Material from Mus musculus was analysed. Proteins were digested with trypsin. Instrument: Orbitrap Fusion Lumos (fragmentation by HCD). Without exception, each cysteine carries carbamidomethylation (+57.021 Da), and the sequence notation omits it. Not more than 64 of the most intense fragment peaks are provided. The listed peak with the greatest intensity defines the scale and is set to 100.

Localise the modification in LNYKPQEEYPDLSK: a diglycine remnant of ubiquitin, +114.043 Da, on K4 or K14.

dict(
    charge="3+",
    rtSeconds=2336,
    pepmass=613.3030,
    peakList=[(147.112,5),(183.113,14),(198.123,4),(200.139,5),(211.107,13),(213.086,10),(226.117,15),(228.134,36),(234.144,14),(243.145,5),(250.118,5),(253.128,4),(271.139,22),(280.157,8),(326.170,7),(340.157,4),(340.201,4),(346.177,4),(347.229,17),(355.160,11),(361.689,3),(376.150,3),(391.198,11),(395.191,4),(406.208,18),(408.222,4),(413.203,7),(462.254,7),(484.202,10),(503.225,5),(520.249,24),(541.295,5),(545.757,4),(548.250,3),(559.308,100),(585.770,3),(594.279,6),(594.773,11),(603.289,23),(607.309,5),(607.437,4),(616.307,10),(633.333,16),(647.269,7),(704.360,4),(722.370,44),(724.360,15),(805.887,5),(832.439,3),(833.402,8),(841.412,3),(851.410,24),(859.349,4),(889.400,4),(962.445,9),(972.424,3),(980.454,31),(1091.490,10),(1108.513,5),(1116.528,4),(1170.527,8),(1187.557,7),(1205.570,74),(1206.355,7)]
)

The location is K4: LNYK[GG]PQEEYPDLSK. Fits K4, not K14: y5 at 559.308, y6 at 722.370 and y10 at 1205.570.

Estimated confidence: 99%
Peak identities:
- y5, 559.31
- y10, 1205.57
- y6, 722.37
- b2, 228.13
- y8, 980.45
- y7, 851.41
- int. NYK[GG], 520.25
- y10 2+, 603.29
- int. YK[GG], 406.21
- y3, 347.23
- b4, 633.33
- int. PQ, 226.12
- y11 2+, 724.36
- y2, 234.14
- b2-NH3, 211.11
- int. PQE, 355.16
- y10-NH3 2+, 594.77
- b3, 391.20
- int. PQEE, 484.20
- y9-NH3, 1091.49
- int. PD, 213.09
- b4-NH3, 616.31
- y8-H2O, 962.45
- y7-H2O, 833.40
- y5 2+, 280.16
- y4, 462.25
- int. PQEEY, 647.27
- y10-H2O, 1187.56
- int. PDL, 326.17
- int. PDLS, 413.20
- y10-H2O 2+, 594.28
- y5-H2O, 541.30
- y9, 1108.51
- a2, 200.14
- y1, 147.11
- y12 2+, 805.89
- y9-H2O 2+, 545.76
- y6-H2O, 704.36
- b8, 1116.53
- int. PQ-CO, 198.12
- int. YPD, 376.15
- y6 2+, 361.69
- b6-NH3, 841.41